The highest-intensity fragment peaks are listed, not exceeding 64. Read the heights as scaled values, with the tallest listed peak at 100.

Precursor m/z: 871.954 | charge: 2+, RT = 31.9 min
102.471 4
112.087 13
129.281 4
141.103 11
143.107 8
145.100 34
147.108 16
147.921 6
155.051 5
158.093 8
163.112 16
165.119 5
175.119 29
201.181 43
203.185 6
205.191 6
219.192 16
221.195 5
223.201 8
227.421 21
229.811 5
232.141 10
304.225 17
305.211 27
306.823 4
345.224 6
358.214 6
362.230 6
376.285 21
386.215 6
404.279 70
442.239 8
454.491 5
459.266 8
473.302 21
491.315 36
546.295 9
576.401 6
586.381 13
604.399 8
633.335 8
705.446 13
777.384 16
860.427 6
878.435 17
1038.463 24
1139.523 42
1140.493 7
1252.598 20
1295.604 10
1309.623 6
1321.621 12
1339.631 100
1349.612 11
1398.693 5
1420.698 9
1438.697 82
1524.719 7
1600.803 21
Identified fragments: 175.119 -> y_1, 232.141 -> y_2, 345.224 -> y_3, 459.266 -> y_4, 546.295 -> y_5, 633.335 -> y_6, 777.384 -> y_8, 1038.463 -> y_10, 1139.523 -> y_11, 1252.598 -> y_12, 1339.631 -> y_13, 404.279 -> b_1, 491.315 -> b_2, 604.399 -> b_3, 705.446 -> b_4, 1398.693 -> b_11, 158.093 -> y_1-NH3, 442.239 -> y_4-NH3, 1321.621 -> y_13-H2O, 473.302 -> b_2-H2O, 586.381 -> b_3-H2O, 376.285 -> a_1, 576.401 -> a_3, 112.087 -> R-NH3 immonium, 305.211 -> tag ion
Call: [+304.2054]-VSITC[+71.0371]SGSSSNIGR (prob. 75%); or none of these (prob. 25%)
Neutral mass: 1741.893 Da

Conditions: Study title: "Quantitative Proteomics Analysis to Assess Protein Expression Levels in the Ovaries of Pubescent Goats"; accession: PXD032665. The sample was sourced from Capra hircus. Sample details: strain: Anhui white goat; material: ovary; itraq mix: prepubertal and pubertal ovaries. The digest was prepared with trypsin. The instrument was Q Exactive HF.